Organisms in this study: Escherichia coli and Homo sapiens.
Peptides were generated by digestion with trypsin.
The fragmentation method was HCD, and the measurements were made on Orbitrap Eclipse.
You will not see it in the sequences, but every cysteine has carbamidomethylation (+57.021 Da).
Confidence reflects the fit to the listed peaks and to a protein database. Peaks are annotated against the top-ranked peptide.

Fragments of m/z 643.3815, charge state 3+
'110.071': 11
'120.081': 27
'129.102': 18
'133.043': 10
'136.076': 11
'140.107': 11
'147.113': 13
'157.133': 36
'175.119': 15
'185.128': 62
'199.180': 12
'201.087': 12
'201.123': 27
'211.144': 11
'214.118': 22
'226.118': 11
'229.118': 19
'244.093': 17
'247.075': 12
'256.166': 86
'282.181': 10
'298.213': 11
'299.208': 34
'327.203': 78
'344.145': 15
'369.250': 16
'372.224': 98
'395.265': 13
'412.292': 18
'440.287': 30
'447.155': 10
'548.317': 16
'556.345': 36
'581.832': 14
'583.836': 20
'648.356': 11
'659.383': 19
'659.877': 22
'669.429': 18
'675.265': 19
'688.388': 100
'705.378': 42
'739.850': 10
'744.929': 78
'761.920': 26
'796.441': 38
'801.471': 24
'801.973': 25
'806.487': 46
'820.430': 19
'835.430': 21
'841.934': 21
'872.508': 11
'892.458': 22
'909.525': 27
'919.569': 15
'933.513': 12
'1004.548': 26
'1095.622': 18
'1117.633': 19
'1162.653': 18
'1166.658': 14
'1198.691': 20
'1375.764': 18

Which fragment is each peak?
147.113 -> y1 | 372.224 -> y4 | 556.345 -> y5 | 669.429 -> y6 | 806.487 -> y7 | 919.569 -> y8 | 1162.653 -> y10 | 581.832 -> y10(2+) | 659.877 -> y12(2+) | 1375.764 -> y13 | 688.388 -> y13(2+) | 744.929 -> y14(2+) | 801.471 -> y15(2+) | 872.508 -> y17(2+) | 185.128 -> b2 | 256.166 -> b3 | 327.203 -> b4 | 440.287 -> b5 | 129.102 -> y1-H2O | 201.123 -> y2-NH3 | 157.133 -> a2 | 299.208 -> a4 | 412.292 -> a5 | 214.118 -> AAA internal | 226.118 -> PGA internal | 244.093 -> DQ internal | 282.181 -> K[+56.0262]P internal | 298.213 -> IK[+56.0262] internal | 369.250 -> AAIL internal | 395.265 -> IK[+56.0262]P internal | 110.071 -> H immonium | 801.973 -> y15(2+) iso1

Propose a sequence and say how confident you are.
LAAAILGGVDQIHIK[+56.0262]PGAK
Assignment confidence: probable

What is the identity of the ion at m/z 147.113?
At m/z 147.113: y1, corresponding to the last residue (K), charge 1+.

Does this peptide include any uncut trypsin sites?
No missed sites.

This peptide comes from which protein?
rRNA 2'-O-methyltransferase fibrillarin (FBL, P22087, Homo sapiens), residues 144 to 162.